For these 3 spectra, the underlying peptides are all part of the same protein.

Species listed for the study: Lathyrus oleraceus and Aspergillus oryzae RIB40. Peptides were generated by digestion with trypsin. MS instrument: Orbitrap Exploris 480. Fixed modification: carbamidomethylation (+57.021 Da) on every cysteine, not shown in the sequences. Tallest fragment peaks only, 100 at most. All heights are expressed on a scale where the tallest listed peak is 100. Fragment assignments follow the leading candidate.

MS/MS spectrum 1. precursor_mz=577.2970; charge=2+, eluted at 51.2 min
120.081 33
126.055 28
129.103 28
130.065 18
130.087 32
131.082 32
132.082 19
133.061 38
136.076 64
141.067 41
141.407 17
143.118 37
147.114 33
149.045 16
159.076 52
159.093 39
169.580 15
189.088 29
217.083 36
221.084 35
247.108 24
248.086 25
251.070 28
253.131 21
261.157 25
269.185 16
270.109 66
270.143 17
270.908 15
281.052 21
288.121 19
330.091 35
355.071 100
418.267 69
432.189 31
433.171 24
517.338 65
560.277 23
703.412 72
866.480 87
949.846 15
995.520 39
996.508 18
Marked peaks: y1 at 147.114, y4 at 418.267, y5 at 517.338, y6 at 703.412, y7 at 866.480, y8 at 995.520, b2 at 159.076, b3 at 288.121, y1-H2O at 129.103, y1-NH3 at 130.087, b2-H2O at 141.067, b3-H2O at 270.109, b4-H2O at 433.171, a2 at 131.082, internal SE-CO at 189.088, internal SE at 217.083, immonium Y at 136.076, immonium W at 159.093
Proposed sequence: ASEYWVGTIK
P(correct): 99%

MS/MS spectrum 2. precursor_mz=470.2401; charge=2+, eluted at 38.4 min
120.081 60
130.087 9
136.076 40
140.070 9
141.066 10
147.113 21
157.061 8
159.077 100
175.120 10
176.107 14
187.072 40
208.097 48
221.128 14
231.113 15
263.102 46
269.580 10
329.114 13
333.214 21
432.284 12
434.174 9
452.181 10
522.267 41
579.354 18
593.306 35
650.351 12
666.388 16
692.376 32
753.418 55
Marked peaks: y1 at 147.113, y3 at 333.214, y4 at 432.284, y5 at 579.354, y6 at 666.388, y7 at 753.418, b2 at 187.072, y1-NH3 at 130.087, a2 at 159.077, immonium F at 120.081
Proposed sequence: DASSFVSVK
P(correct): 99%

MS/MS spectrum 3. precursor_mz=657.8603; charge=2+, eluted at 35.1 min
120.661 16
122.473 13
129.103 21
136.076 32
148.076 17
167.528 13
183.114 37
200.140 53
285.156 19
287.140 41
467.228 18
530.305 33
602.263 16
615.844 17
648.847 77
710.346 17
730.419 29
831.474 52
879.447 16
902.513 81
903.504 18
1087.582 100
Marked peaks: y4 at 530.305, y6 at 730.419, y7 at 831.474, y8 at 902.513, y10 at 1087.582, b3 at 285.156, b5-NH3 at 467.228, a2 at 200.140, parent-H2O^2+ at 648.847
Proposed sequence: QVGQATSLQNIR
P(correct): 99%

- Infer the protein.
  DNA, SC011 (AO090011000362, Q2U0N8, Aspergillus oryzae).

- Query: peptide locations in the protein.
  ASEYWVGTIK (46-55), QVGQATSLQNIR (202-213), DASSFVSVK (580-588).

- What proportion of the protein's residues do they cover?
  Out of 950 residues, 31; that is 3%.